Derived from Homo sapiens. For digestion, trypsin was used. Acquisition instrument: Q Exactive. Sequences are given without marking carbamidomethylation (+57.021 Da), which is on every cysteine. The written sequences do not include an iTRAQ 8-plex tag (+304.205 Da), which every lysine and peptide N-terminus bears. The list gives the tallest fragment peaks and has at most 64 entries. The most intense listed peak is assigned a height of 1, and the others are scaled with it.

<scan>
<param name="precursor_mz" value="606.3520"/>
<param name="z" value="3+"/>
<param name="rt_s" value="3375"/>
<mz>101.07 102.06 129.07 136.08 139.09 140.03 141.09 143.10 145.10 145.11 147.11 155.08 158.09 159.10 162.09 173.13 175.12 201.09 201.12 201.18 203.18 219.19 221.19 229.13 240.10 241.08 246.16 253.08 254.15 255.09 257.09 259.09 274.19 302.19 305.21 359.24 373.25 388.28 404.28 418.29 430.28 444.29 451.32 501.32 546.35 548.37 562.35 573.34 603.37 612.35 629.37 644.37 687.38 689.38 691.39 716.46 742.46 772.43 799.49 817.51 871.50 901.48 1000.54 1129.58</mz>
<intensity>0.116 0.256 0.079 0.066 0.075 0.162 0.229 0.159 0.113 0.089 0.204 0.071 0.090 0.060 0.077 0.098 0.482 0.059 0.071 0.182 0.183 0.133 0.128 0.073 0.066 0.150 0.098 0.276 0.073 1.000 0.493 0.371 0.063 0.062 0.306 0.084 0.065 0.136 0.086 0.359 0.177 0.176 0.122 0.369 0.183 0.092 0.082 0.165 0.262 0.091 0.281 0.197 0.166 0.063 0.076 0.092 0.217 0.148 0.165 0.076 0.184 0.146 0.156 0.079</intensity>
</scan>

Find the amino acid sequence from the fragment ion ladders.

Charge 3+ and m/z 606.3520 put the neutral mass of the precursor at 1816.034 Da.

Take water plus a proton (19.018) as the start and read the y series from the C-terminus:
y1 175.12: +156.10 = R
y2 274.19: +99.07 = V
y3 373.25: +99.06 = V
y4 444.29: +71.04 = A
y5 573.34: +129.05 = E
y6 644.37: +71.03 = A
y7 772.43: +128.06 = Q
y8 901.48: +129.05 = E
y9 1000.54: +99.06 = V
Mass difference, last y ion to MH+: 816.50 = an unread stretch

b series (read from the N-terminus; start 1.007, a proton):
b1 418.29: +417.28 = L/I with the terminal +304.21
b2 546.35: +128.06 = Q
b3 603.37: +57.02 = G
b4 716.46: +113.09 = L/I
b5 817.51: +101.05 = T

Record: peptide IQGLTVEQAEAVVR, matched; mass 1816.036 Da, calculated. These steps cannot tell L from I.

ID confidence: 0.99
Fragment matches: 175.12: y1; 418.29: b1; 603.37: b3; 102.06: immonium E; 644.37: y6; 546.35: b2; 444.29: y4; 799.49: b5-H2O; 573.34: y5; 1000.54: y9; 772.43: y7; 901.48: y8; 101.07: immonium Q; 716.46: b4; 158.09: y1-NH3; 817.51: b5; 373.25: y3; 274.19: y2